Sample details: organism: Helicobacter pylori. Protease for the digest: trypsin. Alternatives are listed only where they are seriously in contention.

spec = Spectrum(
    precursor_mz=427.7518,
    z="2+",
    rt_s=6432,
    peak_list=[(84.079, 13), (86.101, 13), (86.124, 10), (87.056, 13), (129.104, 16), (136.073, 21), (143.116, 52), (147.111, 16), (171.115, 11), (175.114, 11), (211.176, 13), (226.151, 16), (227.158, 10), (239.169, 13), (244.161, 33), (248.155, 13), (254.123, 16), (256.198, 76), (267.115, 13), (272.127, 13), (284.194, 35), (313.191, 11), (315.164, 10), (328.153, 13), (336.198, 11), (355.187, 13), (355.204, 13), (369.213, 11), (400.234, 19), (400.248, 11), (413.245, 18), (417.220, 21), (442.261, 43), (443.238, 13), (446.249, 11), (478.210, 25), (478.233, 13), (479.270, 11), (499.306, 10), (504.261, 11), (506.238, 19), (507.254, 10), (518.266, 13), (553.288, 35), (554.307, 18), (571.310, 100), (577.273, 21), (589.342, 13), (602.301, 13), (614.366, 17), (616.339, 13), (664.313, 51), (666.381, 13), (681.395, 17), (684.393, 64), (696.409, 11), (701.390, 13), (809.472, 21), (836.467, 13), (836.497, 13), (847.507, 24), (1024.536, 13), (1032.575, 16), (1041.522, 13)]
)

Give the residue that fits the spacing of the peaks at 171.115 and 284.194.
The step is 113.079; leucine or isoleucine (L/I) has residue mass 113.084 and matches it.

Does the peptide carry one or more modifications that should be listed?
Yes, record carbamidomethylation on the N-terminus.

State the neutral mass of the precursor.
Take the m/z, subtract 1.00728, multiply what remains by 2, and you get 853.489 Da.

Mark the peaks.
Imm-K-17 84.079 | y1-18 129.104 | a1 143.116 | y1 147.111 | b1 171.115 | y2-18 226.151 | y2 244.161 | a2 256.198 | b2 284.194 | int. EPT 328.153 | b3 413.245 | y4 442.261 | y5-18 553.288 | y5 571.310 | y6-18 666.381 | y6 684.393

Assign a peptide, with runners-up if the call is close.
- (cam)-IIEPTPK | 85%

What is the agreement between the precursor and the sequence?
The calculated m/z equals 427.7527; accordingly, the error equals -2.2 ppm.

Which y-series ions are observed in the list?
y1, y2, y4, y5 and y6.

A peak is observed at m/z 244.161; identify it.
m/z 244.161 is due to y2, that is, the last 2 residues (PK), charge 1+.